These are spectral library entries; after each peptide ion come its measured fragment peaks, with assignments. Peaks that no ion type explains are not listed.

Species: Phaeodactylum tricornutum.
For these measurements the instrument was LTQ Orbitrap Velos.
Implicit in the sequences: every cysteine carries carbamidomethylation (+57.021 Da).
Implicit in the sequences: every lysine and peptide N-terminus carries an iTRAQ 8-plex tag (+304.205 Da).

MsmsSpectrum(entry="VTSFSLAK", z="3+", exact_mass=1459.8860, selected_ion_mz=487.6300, data={
    173.128: (9, "int. SL-CO"),
    201.123: (6, "int. SL"),
    261.678: (8, "y2++"),
    305.207: (7, "tag ion"),
    318.221: (3, "y3++"),
    404.276: (17, "b1"),
    451.313: (72, "y1"),
    481.635: (3, "prec-H2O+++"),
    505.321: (10, "b2"),
    522.350: (100, "y2"),
    574.346: (18, "b3-H2O"),
    592.356: (22, "b3"),
    635.434: (15, "y3"),
    721.414: (3, "b4-H2O"),
    722.469: (18, "y4"),
    739.426: (17, "b4"),
    808.444: (42, "b5-H2O"),
    826.455: (35, "b5"),
    921.529: (3, "b6-H2O"),
    939.540: (6, "b6")
})
ID confidence: probable, 90%

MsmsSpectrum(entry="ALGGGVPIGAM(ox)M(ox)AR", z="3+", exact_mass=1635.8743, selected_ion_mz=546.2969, data={
    129.102: (5, "int. GV-CO"),
    157.097: (3, "int. GV"),
    175.119: (7, "y1"),
    183.149: (43, "int. PI-CO"),
    211.144: (10, "int. PI"),
    268.166: (4, "int. PIG"),
    376.245: (15, "b1"),
    391.187: (3, "y7++"),
    407.715: (12, "y8-CH4SO++"),
    439.714: (27, "y8++"),
    489.329: (14, "b2"),
    540.288: (16, "prec-H2O+++"),
    603.372: (9, "b4"),
    604.286: (46, "y6-CH4SO"),
    611.263: (3, "y5"),
    632.399: (5, "a5"),
    660.393: (100, "b5"),
    668.284: (40, "y6"),
    717.370: (14, "y7-CH4SO"),
    731.467: (20, "a6"),
    759.462: (39, "b6"),
    781.368: (11, "y7"),
    814.422: (41, "y8-CH4SO"),
    878.422: (26, "y8")
})
ID confidence: confident, 99%